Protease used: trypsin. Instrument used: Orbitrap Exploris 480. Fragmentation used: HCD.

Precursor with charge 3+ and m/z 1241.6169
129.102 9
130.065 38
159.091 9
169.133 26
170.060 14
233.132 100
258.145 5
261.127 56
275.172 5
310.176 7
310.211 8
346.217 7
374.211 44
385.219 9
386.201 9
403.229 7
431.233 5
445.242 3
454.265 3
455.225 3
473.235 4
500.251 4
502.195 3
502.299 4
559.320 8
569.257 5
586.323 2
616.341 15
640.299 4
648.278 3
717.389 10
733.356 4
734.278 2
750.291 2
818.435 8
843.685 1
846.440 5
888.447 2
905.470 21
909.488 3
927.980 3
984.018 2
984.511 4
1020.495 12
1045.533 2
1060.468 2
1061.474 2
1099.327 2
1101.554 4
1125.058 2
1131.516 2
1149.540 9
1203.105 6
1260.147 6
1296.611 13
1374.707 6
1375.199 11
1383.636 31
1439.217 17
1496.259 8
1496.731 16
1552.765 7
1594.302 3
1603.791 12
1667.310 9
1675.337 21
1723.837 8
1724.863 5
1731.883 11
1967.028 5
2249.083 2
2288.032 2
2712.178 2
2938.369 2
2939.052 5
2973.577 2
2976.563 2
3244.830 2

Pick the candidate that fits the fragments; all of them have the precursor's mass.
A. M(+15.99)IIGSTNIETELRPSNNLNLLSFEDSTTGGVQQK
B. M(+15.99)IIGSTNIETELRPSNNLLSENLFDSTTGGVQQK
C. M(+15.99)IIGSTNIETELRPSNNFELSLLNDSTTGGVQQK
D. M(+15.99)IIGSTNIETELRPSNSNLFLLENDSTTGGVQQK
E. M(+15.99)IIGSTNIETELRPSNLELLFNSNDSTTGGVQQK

A, i.e. M(+15.99)IIGSTNIETELRPSNNLNLLSFEDSTTGGVQQK. Matching the b and y ions to the spectrum gives 28 for A, 24 for B, 23 for C, 23 for D and 23 for E.

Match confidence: 99%
Marked peaks:
| m/z | ion |
|---|---|
| 275.172 | y2+ |
| 403.229 | y3+ |
| 502.299 | y4+ |
| 559.320 | y5+ |
| 616.341 | y6+ |
| 717.389 | y7+ |
| 818.435 | y8+ |
| 905.470 | y9+ |
| 1020.495 | y10+ |
| 1149.540 | y11+ |
| 1296.611 | y12+ |
| 1383.636 | y13+ |
| 1496.731 | y14+ |
| 1723.837 | y16+ |
| 2249.083 | y21+ |
| 1125.058 | y21++ |
| 1203.105 | y22++ |
| 1374.707 | y25++ |
| 1439.217 | y26++ |
| 1552.765 | y28++ |
| 1675.337 | y31++ |
| 1731.883 | y32++ |
| 261.127 | b2+ |
| 374.211 | b3+ |
| 431.233 | b4+ |
| 733.356 | b7+ |
| 846.440 | b8+ |
| 1724.863 | b32++ |
| 129.102 | y1-H2O+ |
| 258.145 | y2-NH3+ |
| 385.219 | y3-H2O+ |
| 386.201 | y3-NH3+ |
| 888.447 | y9-NH3+ |
| 640.299 | y12-NH3++ |
| 1594.302 | y29-H2O++ |
| 310.211 | b3-CH4SO+ |
| 454.265 | b5-CH4SO+ |
| 500.251 | b5-H2O+ |
| 233.132 | a2+ |
| 346.217 | a3+ |
| 1375.199 | y25++ isotope |